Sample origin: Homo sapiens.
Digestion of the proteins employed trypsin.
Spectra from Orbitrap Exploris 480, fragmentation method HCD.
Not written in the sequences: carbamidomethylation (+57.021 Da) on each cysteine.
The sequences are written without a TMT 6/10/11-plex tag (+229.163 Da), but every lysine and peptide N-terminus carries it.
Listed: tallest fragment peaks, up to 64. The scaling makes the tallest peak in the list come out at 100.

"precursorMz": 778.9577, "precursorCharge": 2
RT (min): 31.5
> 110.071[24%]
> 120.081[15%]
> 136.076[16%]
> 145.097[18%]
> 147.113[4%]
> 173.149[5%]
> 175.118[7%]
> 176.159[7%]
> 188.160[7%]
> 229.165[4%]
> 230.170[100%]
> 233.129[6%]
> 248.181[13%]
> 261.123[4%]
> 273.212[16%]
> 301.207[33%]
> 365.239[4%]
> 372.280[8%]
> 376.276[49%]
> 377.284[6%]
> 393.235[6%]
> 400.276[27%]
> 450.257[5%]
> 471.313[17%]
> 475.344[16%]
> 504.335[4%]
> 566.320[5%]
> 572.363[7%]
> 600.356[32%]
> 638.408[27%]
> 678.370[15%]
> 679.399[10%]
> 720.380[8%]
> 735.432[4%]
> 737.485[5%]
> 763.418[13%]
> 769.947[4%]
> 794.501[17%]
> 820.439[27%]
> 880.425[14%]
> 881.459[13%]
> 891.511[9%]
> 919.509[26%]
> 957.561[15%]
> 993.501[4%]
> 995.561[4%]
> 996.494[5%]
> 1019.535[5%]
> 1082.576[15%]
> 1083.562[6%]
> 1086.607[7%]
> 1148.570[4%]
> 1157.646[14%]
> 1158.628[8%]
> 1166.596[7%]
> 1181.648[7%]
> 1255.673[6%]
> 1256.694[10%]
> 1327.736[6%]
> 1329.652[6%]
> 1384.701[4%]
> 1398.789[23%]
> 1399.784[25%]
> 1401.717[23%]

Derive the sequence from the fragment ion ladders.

The uncharged mass of the precursor at m/z 778.9577 (2+) is 1555.901 Da.

Beginning at water plus a proton (19.018), read the y ions from the C-terminus:
y1 376.276: +357.258 = K(+229.16)
y2 475.344: +99.068 = V
y3 638.408: +163.064 = Y
y(n) 794.501: +156.093 = possibly R, or G + V
y(n) 957.561: +163.060 = Y
y(n) 1086.607: +129.046 = E
y(n) 1157.646: +71.039 = A
MH+ - last y ion: 399.26 = possibly A + V, or G + L/I, after taking off the terminal +229.16

Beginning at a proton (1.007), read the b ions from the N-terminus:
b1 301.207: +300.200 = A with the terminal +229.16
b2 400.276: +99.069 = V
b3 471.313: +71.037 = A
b4 600.356: +129.043 = E
b5 763.418: +163.062 = Y
b6 820.439: +57.021 = G
b7 919.509: +99.070 = V
b8 1082.576: +163.067 = Y
b9 1181.648: +99.072 = V
Last b ion to MH+ minus water: 357.25 = K(+229.16)

The peptide comes out as AVAEYGVYVK, calculated mass 1555.902 Da.

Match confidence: secure, 99%
Annotated peaks: imm. Y 136.076; whole tag 230.170; a1 273.212; b1 301.207; a2 372.280; y1 376.276; b2 400.276; b3 471.313; y2 475.344; a4 572.363; b4 600.356; y3 638.408; b5 763.418; parent-H2O(2+) 769.947; y5 794.501; b6 820.439; a7 891.511; b7 919.509; y6 957.561; b8 1082.576; y7 1086.607; y8 1157.646; b9 1181.648